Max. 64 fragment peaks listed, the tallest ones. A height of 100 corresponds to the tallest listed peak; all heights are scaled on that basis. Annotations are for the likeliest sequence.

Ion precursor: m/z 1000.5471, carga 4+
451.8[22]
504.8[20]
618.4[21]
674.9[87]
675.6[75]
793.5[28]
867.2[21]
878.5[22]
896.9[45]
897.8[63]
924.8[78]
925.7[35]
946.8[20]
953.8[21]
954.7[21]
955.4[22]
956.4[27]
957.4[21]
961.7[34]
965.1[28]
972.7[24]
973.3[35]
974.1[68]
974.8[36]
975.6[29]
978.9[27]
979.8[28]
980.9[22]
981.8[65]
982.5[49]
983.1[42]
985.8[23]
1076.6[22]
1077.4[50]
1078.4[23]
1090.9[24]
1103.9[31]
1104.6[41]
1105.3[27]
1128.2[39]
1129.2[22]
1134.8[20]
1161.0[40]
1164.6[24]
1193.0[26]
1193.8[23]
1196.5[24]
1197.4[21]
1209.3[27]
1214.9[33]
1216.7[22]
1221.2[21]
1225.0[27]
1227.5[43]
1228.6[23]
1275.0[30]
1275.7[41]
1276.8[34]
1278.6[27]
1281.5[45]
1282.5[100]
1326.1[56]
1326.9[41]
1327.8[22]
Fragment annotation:
ion	m/z
y3	618.4
y5	878.5
y7^2+	674.9
y12^2+	954.7
y14^2+	1076.6
y24^3+	1214.9
b6	956.4
b10^2+	867.2
b11^2+	924.8
b12^2+	981.8
b14^2+	1103.9
b15^2+	1161.0
b18^2+	1326.1
b6 isotope	957.4
Candidates, best first: {"(tmt)-QLENLEQQK(tmt)YDDEDISEDIK(tmt)FLLEK(tmt)": 0.99}
Modified residues: a TMT 6/10/11-plex tag on the N-terminus, a TMT 6/10/11-plex tag on K9, a TMT 6/10/11-plex tag on K20 and a TMT 6/10/11-plex tag on K25; Formula: C167[13C]16H292N36[15N]4O58; Theoretical neutral mass: 3998.1547 Da; Share of listed intensity explained: 25%; Bond coverage: 11 of 24; Species: Mus musculus; Observed mass: 3998.159 Da; Order not fixed by the main ion series: L2-E6, Q7-Y10, S16-D18, I19-K20, F21-L22, L23-K25

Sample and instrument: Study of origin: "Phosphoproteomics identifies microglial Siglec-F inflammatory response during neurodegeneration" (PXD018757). The biological material was derived from Mus musculus. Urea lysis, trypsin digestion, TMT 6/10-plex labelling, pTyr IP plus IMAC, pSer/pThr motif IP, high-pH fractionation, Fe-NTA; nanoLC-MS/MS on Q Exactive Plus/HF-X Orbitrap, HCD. Conditions of this sample: method: TMT labelled, phosphopeptide enrichment, LC-MS/MS. The enzyme used for digestion was trypsin. Fragmentation mode: CID. The fragment scans are low resolution (about ±0.5 m/z).